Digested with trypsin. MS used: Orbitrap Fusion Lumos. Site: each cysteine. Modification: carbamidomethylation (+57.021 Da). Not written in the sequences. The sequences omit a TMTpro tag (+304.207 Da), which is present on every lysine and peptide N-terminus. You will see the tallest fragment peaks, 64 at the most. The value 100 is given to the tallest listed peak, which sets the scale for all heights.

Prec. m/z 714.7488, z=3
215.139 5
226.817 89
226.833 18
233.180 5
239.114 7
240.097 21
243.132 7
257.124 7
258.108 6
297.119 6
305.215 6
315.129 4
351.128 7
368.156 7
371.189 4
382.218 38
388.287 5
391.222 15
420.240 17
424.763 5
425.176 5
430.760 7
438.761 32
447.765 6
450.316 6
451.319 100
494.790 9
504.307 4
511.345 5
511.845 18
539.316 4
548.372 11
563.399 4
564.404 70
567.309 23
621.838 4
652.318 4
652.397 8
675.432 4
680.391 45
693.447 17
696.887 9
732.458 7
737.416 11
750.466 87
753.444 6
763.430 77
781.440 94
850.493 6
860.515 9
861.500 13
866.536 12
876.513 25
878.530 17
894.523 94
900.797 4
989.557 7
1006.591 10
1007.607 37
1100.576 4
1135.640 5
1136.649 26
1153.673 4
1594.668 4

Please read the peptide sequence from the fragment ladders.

The precursor, m/z 714.7488 with charge state 3+, has neutral mass 2141.225 Da.

Reading the y ions from the C-terminus, with water plus a proton (19.018) as the start:
y1 451.319: +432.301 = K(+304.21)
y2 564.404: +113.085 = L/I
y3 693.447: +129.043 = E
y4 750.466: +57.019 = G
y5 878.530: +128.064 = Q
y6 1006.591: +128.061 = Q
Delta (MH+ - last y): 1135.64 = an unresolved gap

In the b series, reading runs from the N-terminus and begins at a proton (1.007):
b1 420.240: +419.233 = D with the terminal +304.21
b2 567.309: +147.069 = F
b3 680.391: +113.082 = L/I
b4 781.440: +101.049 = T
b5 894.523: +113.083 = L/I
b6 1007.607: +113.084 = L/I
b7 1136.649: +129.042 = E

Matched to DFLTLLEQQGELK, 2141.223 Da calc. The ladders do not distinguish L from I.

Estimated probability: 99%
What each peak is: 451.319 [y(1)], 564.404 [y(2)], 693.447 [y(3)], 750.466 [y(4)], 878.530 [y(5)], 1006.591 [y(6)], 420.240 [b(1)], 567.309 [b(2)], 680.391 [b(3)], 781.440 [b(4)], 894.523 [b(5)], 1007.607 [b(6)], 1136.649 [b(7)], 675.432 [y(3)-H2O], 732.458 [y(4)-H2O], 860.515 [y(5)-H2O], 861.500 [y(5)-NH3], 430.760 [y(5)-H2O 2+], 989.557 [y(6)-NH3], 494.790 [y(6)-H2O 2+], 763.430 [b(4)-H2O], 876.513 [b(5)-H2O], 539.316 [a(2)], 652.397 [a(3)], 753.444 [a(4)], 215.139 [int. LT], 240.097 [int. EQ-H2O], 243.132 [int. LE], 257.124 [int. QQ], 258.108 [int. EQ], 297.119 [int. QGE-H2O], 315.129 [int. QGE], 305.215 [tag ion]